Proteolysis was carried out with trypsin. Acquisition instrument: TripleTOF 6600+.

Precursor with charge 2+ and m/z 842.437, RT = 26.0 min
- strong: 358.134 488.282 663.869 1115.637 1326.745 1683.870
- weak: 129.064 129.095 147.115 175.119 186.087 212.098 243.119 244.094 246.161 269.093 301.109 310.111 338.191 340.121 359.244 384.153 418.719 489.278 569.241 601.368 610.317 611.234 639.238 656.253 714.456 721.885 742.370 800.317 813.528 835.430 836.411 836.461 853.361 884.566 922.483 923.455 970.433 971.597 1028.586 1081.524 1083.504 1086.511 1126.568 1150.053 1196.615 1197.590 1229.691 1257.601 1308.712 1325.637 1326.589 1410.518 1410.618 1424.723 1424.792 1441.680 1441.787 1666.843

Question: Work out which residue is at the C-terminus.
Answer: R, arginine.

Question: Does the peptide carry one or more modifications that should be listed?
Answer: No modification to report.

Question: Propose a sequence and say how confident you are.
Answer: GGAGDPNSGSAVLIELAR
Conf.: almost certain, 99%
Other contenders: none in contention

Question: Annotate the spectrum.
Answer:
y_13^2+: 663.869
parent: 1683.870
y_13: 1326.745
y_11: 1115.637
b_5: 358.134
y_4: 488.282
y_6: 714.456
y_12: 1229.691
y_7: 813.528
y_8: 884.566
y_9: 971.597
y_5: 601.368
int. AGD: 244.094
b_12: 970.433
b_3: 186.087
b_7: 569.241
b_8: 656.253
y_1: 175.119
b_5-H2O: 340.121
b_10: 800.317
b_13: 1083.504
y_13-H2O: 1308.712
y_2: 246.161
y_3: 359.244
int. GDPN: 384.153
b_8-NH3: 639.238
b_15: 1325.637
y_14: 1441.787
y_14-NH3: 1424.723

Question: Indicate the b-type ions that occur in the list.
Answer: b3, b5, b7, b8, b10, b12, b13 and b15.

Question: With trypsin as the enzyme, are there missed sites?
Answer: None.

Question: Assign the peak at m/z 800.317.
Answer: The ion b_10 accounts for m/z 800.317: the first 10 residues (GGAGDPNSGS), charge 1+.